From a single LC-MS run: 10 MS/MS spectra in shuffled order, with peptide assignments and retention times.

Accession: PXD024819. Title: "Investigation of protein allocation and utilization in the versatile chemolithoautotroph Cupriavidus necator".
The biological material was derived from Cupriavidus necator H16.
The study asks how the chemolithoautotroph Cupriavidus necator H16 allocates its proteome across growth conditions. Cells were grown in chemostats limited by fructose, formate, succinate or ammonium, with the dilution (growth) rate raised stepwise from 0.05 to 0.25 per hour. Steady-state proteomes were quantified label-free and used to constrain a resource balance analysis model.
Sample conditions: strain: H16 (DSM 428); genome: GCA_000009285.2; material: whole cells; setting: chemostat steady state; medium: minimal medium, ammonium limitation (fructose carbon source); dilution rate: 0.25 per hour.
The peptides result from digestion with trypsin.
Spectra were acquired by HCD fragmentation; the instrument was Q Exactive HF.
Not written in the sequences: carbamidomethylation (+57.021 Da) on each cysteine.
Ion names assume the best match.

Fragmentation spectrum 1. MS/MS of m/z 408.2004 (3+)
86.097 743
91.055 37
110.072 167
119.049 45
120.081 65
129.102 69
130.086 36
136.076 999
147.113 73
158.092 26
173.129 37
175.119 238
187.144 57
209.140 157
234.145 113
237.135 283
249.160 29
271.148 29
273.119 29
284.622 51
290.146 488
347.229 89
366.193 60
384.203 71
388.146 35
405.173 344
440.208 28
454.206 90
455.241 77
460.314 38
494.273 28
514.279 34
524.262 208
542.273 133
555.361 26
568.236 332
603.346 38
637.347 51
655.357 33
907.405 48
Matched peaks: 175.119: y(1) +R; 290.146: y(2) +D; 405.173: y(3) +N[Deamidated]; 568.236: y(4) +Y; 284.622: y(4)++; 237.135: b(2) +HV; 384.203: b(3) +F; 455.241: b(4) +A; 542.273: b(5) +S; 655.357: b(6) +L; 158.092: y(1)-NH3; 273.119: y(2)-NH3; 388.146: y(3)-NH3; 366.193: b(3)-H2O; 524.262: b(5)-H2O; 637.347: b(6)-H2O; 209.140: a(2); 514.279: a(5); 86.097: L/I immonium; 110.072: H immonium; 120.081: F immonium; 136.076: Y immonium
Best candidate: HVFASLYN[Deamidated]DR
Match probability: 99%
Retention time: 32.9 min

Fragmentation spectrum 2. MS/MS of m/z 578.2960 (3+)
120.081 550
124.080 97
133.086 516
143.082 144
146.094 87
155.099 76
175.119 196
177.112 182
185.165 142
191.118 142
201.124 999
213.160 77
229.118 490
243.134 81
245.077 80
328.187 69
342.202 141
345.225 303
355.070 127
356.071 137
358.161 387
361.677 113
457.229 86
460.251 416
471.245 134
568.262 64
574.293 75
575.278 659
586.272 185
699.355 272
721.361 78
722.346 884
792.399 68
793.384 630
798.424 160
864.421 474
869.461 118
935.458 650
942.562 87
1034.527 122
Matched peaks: 175.119: y(1) +R; 345.225: y(3) +AV; 460.251: y(4) +D; 575.278: y(5) +N[Deamidated]; 722.346: y(6) +F; 361.677: y(6)++; 793.384: y(7) +A; 864.421: y(8) +A; 935.458: y(9) +A; 1034.527: y(10) +V; 229.118: b(2) +DL; 342.202: b(3) +L; 471.245: b(4) +E; 586.272: b(5) +D; 699.355: b(6) +L; 798.424: b(7) +V; 869.461: b(8) +A; 568.262: b(5)-H2O; 201.124: a(2); 143.082: internal AA; 185.165: internal LV-CO; 213.160: internal LV; 243.134: internal LE; 245.077: internal ED; 328.187: internal DLV; 358.161: internal LED; 457.229: internal EDLV; 120.081: F immonium
Best candidate: DLLEDLVAAAFN[Deamidated]DAVR
Match probability: 99%
Retention time: 90.1 min

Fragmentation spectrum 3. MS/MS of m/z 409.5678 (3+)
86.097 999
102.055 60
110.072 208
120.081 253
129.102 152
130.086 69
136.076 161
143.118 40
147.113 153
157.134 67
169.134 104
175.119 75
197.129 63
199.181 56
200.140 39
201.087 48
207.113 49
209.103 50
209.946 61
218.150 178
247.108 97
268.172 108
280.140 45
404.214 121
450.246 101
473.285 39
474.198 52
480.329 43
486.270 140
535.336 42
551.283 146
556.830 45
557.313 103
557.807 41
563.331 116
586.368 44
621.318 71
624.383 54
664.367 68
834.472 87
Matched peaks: 147.113: y(1) +K; 218.150: y(2) +A; 404.214: y(4) +GE; 551.283: y(5) +F; 664.367: y(6) +L; 834.472: y(8) +GI; 486.270: y(9)++ +H; 557.313: y(11)++ +AA; 450.246: b(5); 563.331: b(6) +I; 129.102: y(1)-H2O; 130.086: y(1)-NH3; 200.140: y(2)-H2O; 157.134: a(2); 535.336: a(6); 201.087: internal EA; 209.103: internal AH; 280.140: internal AAH; 86.097: L/I immonium; 102.055: E immonium; 110.072: H immonium; 120.081: F immonium
Best candidate: LAAHGILFGEAK
Match probability: 99%
Retention time: 34.5 min

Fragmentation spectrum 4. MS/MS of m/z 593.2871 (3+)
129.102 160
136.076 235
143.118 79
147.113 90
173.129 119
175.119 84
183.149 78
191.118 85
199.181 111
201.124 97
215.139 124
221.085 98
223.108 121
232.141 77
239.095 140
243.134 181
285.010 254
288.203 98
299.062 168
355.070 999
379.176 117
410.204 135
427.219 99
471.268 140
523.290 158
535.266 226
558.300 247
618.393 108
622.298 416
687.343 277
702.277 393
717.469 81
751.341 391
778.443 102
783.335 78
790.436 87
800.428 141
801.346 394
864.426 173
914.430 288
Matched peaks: 175.119: y(1) +R; 232.141: y(2) +G; 379.176: y(3) +M[Oxidation]; 535.266: y(5) +GV; 622.298: y(6) +S; 751.341: y(7) +E; 864.426: y(8) +L; 427.219: b(4); 702.277: b(6) +CD; 801.346: b(7) +V; 914.430: b(8) +L; 471.268: y(5)-CH4SO; 558.300: y(6)-CH4SO; 687.343: y(7)-CH4SO; 800.428: y(8)-CH4SO; 783.335: b(7)-H2O
Best candidate: PTVECDVLLESGVM[Oxidation]GR
Match probability: 99%
Retention time: 43.2 min

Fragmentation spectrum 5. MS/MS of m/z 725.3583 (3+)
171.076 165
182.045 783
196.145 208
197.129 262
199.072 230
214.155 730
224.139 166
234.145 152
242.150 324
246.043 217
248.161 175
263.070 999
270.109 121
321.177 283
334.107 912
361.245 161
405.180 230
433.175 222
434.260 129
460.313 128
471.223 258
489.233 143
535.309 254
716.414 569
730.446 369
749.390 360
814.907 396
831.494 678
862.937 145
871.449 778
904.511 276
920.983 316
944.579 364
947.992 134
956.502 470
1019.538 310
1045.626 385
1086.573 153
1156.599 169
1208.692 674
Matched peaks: 234.145: y(2) +SK; 321.177: y(3) +S; 434.260: y(4) +L; 535.309: y(5) +T; 904.511: y(9); 1019.538: y(10) +N[Deamidated]; 1156.599: y(11) +H; 749.390: y(14)++ +NLN; 814.907: y(15)++ +M; 871.449: y(16)++ +L; 920.983: y(17)++ +V; 956.502: y(18)++ +A; 263.070: b(2) +DM[Oxidation]; 334.107: b(3) +A; 433.175: b(4) +V; 862.937: y(16)-NH3++; 947.992: y(18)-NH3++; 199.072: b(2)-CH4SO; 270.109: b(3)-CH4SO; 405.180: a(4)
Best candidate: DM[Oxidation]AVLMNLNHN[Deamidated]GQAITLSSK
Match probability: 98%
Retention time: 44.7 min

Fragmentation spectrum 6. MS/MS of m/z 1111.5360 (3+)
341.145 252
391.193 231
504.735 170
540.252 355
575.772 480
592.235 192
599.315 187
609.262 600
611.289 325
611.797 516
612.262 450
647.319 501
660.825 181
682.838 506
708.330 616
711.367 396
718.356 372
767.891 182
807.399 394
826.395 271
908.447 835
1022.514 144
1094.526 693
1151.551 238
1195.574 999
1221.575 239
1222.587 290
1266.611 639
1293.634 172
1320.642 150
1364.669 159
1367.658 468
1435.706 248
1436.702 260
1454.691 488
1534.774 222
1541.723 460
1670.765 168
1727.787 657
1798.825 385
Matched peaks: 391.193: y(3) +TDR; 609.262: y(4) +W[Dioxidation]; 708.330: y(5) +V; 807.399: y(6) +V; 908.447: y(7) +T; 1094.526: y(8) +W; 1195.574: y(9) +T; 1266.611: y(10) +A; 1367.658: y(11) +T; 1454.691: y(12) +S; 1541.723: y(13) +S; 1670.765: y(14) +E; 1727.787: y(15) +G; 1798.825: y(16) +A; 711.367: b(7); 826.395: b(8) +D; 1022.514: b(10) +PV; 1151.551: b(11) +E; 1222.587: b(12) +A; 1293.634: b(13) +A; 1364.669: b(14) +A; 1435.706: b(15) +A; 1534.774: b(16) +V; 592.235: y(4)-NH3; 341.145: internal PQD; 612.262: internal PQDGVD; 1436.702: b(15) isotope
Best candidate: ITPQDGVDPVEAAAAVAGESSTATWTVVW[Dioxidation]TDR
Match probability: 90%
Retention time: 68.2 min

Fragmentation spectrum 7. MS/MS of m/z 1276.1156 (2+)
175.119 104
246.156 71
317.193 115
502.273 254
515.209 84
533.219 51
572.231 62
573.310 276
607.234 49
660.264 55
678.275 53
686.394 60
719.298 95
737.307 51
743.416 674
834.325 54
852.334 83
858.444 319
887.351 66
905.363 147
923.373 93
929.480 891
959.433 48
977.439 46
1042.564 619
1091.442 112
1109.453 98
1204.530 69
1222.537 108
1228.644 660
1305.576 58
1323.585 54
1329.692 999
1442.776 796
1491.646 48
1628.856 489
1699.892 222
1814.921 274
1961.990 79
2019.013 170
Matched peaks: 175.119: y(1) +R; 246.156: y(2) +A; 317.193: y(3) +A; 502.273: y(5) +GQ; 573.310: y(6) +A; 686.394: y(7) +L; 743.416: y(8) +G; 858.444: y(9) +D; 929.480: y(10) +A; 1042.564: y(11) +I; 1228.644: y(12) +W; 1329.692: y(13) +T; 1442.776: y(14) +L; 1628.856: y(15) +W; 1699.892: y(16) +A; 1814.921: y(17) +D; 1961.990: y(18) +F; 2019.013: y(19) +G; 533.219: b(6); 737.307: b(8) +GF; 852.334: b(9) +D; 923.373: b(10) +A; 1109.453: b(11) +W; 1222.537: b(12) +L; 1323.585: b(13) +T; 515.209: b(6)-H2O; 572.231: b(7)-H2O; 719.298: b(8)-H2O; 834.325: b(9)-H2O; 905.363: b(10)-H2O; 1091.442: b(11)-H2O; 1204.530: b(12)-H2O; 1305.576: b(13)-H2O; 1491.646: b(14)-H2O
Best candidate: SSATGEGFDAWLTWIADGLAGQAAR
Match probability: 99%
Retention time: 81.5 min

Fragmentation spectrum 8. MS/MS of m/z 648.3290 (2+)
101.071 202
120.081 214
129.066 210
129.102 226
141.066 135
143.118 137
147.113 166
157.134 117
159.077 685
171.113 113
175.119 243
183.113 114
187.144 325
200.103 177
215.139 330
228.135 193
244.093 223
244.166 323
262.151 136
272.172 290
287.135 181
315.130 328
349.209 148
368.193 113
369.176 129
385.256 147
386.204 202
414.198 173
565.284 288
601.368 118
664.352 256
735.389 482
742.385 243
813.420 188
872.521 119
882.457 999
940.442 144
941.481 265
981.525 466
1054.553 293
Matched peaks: 147.113: y(1) +K; 349.209: y(3) +TT; 565.284: y(5) +TD; 664.352: y(6) +V; 735.389: y(7) +A; 882.457: y(8) +F; 981.525: y(9) +V; 129.066: b(2) +AG; 244.093: b(3) +N[Deamidated]; 315.130: b(4) +A; 414.198: b(5) +V; 129.102: y(1)-H2O; 101.071: a(2); 287.135: a(4); 386.204: a(5); 143.118: internal AV-CO; 171.113: internal AV; 120.081: F immonium
Best candidate: AGN[Deamidated]AVFAVTDTTK
Match probability: 98%
Retention time: 37.4 min

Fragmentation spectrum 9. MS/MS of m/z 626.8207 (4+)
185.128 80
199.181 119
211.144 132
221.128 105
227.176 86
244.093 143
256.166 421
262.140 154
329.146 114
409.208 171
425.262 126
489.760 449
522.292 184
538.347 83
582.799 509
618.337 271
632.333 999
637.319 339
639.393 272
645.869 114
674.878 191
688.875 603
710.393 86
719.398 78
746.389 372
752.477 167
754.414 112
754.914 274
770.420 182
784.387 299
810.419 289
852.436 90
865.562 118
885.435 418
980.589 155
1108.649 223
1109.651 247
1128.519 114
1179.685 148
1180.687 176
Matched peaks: 262.140: y(2) +DK; 409.208: y(3) +F; 522.292: y(4) +L; 637.319: y(5) +D; 784.387: y(6) +F; 885.435: y(7) +T; 1128.519: y(9) +N[Deamidated]Q; 489.760: b(9)++; 582.799: b(10)++ +W; 632.333: b(11)++ +V; 688.875: b(12)++ +I; 746.389: b(13)++ +N[Deamidated]; 810.419: b(14)++ +Q; 852.436: b(15)-NH3++; 244.093: internal N[Deamidated]Q
Best candidate: IDRPGARPDWVIN[Deamidated]QTFDLFDK
Match probability: 99%
Retention time: 54.1 min

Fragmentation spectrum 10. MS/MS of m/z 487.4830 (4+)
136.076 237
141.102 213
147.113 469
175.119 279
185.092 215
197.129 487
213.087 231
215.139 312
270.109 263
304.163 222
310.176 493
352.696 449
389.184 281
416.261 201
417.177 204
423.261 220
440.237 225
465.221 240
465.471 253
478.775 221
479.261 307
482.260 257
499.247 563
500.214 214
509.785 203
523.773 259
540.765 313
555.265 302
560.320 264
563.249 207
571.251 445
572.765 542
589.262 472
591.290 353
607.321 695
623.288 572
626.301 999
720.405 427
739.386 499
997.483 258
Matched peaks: 147.113: y(1) +K; 310.176: y(2) +Y; 423.261: y(3) +L; 560.320: y(4) +H; 997.483: y(8); 499.247: y(8)++; 572.765: y(9)++ +M[Oxidation]; 623.288: y(10)++ +T; 555.265: y(14)+++; 589.262: b(6); 540.765: y(9)-CH4SO++; 591.290: y(10)-CH4SO++; 571.251: b(6)-H2O; 141.102: a(2); 270.109: internal PDG; 417.177: internal PDGF; 136.076: Y immonium
Best candidate: APDGFTLTM[Oxidation]GENHHLYK
Match probability: 99%
Retention time: 29.6 min